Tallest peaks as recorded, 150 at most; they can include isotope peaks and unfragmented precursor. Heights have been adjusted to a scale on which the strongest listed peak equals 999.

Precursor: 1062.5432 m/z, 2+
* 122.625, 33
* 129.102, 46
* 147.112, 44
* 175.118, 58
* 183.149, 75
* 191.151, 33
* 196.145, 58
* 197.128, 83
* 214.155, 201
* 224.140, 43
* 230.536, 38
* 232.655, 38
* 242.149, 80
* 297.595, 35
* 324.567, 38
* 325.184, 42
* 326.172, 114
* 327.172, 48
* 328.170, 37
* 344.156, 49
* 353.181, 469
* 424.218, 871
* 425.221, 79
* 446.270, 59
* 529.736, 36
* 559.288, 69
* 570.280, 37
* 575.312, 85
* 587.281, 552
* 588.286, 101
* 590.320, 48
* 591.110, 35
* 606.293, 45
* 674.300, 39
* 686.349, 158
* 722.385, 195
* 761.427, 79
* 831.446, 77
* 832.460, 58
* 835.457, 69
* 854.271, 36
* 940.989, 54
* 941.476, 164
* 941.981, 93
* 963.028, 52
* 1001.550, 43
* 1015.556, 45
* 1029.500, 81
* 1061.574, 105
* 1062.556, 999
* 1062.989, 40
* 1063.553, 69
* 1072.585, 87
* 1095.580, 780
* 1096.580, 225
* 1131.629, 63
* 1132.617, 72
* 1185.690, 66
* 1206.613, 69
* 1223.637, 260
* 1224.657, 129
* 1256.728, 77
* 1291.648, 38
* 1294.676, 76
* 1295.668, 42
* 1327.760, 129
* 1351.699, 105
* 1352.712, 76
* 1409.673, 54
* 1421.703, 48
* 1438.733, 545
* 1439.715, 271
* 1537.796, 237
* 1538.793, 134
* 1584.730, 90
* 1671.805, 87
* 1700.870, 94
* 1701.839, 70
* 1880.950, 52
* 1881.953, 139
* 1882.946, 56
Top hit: [Gln->pyro-Glu]-QQLAYVSQQPYLFEGTIR (99%)
PTMs: cyclisation to pyroglutamate on the N-terminus
Formula: C98H146N24O29
Mass error: +1.5 ppm
Share of listed intensity explained: 56%
Backbone bonds with an ion: 12 of 17
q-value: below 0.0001
Measured neutral mass: 2123.072 Da
Stretches of unproven order: Q1-L3, P10-Y11, G15-I17
Identified fragments: 175.118 y1, 446.270 y4, 575.312 y5, 722.385 y6, 835.457 y7, 1095.580 y9, 1223.637 y10, 1351.699 y11, 1438.733 y12, 1537.796 y13, 1700.870 y14, 353.181 b3, 424.218 b4, 587.281 b5, 686.349 b6, 1029.500 b9, 1206.613 y10-NH3, 1421.703 y12-NH3, 325.184 a3, 559.288 a5, 214.155 internal QL-CO, 242.149 internal QL, 344.156 internal SQQ, 425.221 b4 iso1, 588.286 b5 iso1, 1096.580 y9 iso1, 1352.712 y11 iso1, 1538.793 y13 iso1

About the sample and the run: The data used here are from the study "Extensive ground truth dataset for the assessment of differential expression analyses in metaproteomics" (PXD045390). Protease for the digest: trypsin. Peptides were fragmented with HCD and the spectra were recorded on Orbitrap Exploris 480.